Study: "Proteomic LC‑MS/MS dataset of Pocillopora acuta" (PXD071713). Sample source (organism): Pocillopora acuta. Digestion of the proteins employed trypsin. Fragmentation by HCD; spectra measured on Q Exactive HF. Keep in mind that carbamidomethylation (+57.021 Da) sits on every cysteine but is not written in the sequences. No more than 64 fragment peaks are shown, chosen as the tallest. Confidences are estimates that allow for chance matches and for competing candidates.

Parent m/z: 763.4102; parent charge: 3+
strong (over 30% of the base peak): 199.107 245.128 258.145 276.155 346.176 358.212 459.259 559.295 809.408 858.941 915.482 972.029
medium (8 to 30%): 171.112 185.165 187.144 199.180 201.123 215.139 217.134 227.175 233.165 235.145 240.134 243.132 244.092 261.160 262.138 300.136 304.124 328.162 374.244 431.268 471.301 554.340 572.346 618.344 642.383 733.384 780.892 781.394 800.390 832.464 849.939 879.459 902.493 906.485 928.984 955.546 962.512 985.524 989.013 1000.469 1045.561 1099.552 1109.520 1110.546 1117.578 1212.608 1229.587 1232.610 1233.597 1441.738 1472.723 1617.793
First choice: TPFLLVGTQVDLRDDAGTIEK
How sure: secure, 99%
Calculated mass: 2287.2060 Da
Precursor mass error: +1.2 ppm
Share of listed intensity explained: 73%
Bond coverage: 10 of 20
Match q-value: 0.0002
Observed mass: 2287.209 Da
Labelled peaks: a2 = 171.112, int(TI-CO) = 187.144, b2 = 199.107, int(LL-CO) = 199.180, int(TI) = 215.139, int(PF-CO) = 217.134, int(LL) = 227.175, int(FL-CO) = 233.165, int(IE) = 243.132, int(DAG) = 244.092, int(PF) = 245.128, y2-H2O = 258.145, int(FL) = 261.160, y2 = 276.155, b3-H2O = 328.162, b3 = 346.176, int(PFL) = 358.212, int(FLL) = 374.244, a4 = 431.268, b4 = 459.259, y10^2 = 559.295, b5 = 572.346, y6 = 618.344, y14^2 = 780.892, y14^2 iso1 = 781.394, y15^2 = 809.408, y16-H2O^2 = 849.939, y16^2 = 858.941, y17-H2O^2 = 906.485, y17^2 = 915.482, y18^2 = 972.029, y19^2 = 1045.561, y10 = 1117.578, y11 = 1232.610, y13-H2O = 1441.738, y15 = 1617.793